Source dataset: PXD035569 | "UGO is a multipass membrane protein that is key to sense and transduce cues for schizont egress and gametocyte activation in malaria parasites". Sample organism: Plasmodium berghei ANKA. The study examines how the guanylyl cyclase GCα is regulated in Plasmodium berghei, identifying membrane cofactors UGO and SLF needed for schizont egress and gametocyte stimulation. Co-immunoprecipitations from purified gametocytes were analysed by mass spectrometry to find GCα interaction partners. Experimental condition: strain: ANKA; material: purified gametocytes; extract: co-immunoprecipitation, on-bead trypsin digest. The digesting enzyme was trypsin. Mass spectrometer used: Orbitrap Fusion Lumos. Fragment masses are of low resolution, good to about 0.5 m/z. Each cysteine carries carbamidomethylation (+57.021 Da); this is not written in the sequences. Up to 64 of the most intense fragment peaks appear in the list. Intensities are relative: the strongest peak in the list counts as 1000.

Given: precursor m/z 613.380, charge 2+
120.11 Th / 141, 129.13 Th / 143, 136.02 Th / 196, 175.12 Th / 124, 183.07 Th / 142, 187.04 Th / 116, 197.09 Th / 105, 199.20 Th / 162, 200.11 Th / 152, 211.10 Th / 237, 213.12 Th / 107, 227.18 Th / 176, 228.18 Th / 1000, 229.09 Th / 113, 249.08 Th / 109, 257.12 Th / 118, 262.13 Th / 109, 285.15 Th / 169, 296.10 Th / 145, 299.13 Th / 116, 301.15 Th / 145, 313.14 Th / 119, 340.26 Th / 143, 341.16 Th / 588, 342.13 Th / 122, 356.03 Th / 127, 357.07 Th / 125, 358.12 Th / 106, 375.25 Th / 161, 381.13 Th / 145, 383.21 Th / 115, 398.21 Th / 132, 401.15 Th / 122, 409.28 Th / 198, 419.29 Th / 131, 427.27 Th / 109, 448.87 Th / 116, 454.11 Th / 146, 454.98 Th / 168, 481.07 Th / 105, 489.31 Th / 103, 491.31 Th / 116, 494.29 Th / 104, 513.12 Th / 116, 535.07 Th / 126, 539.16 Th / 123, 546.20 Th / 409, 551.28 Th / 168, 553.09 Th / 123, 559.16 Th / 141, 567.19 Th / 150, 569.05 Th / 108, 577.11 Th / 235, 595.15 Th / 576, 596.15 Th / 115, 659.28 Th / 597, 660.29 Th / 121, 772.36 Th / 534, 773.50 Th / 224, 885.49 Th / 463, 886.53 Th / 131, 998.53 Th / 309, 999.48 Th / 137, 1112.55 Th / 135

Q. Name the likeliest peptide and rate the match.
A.
  INLLIIGNIDK, 99%

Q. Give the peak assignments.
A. 211.10 b2-NH3; 228.18 b2; 262.13 y2; 313.14 a3; 341.16 b3; 375.25 y3; 454.11 b4; 489.31 y4; 546.20 y5; 567.19 b5; 659.28 y6; 660.29 y6 13C; 772.36 y7; 773.50 y7 13C; 885.49 y8; 886.53 y8 13C; 998.53 y9; 999.48 y9 13C; 1112.55 y10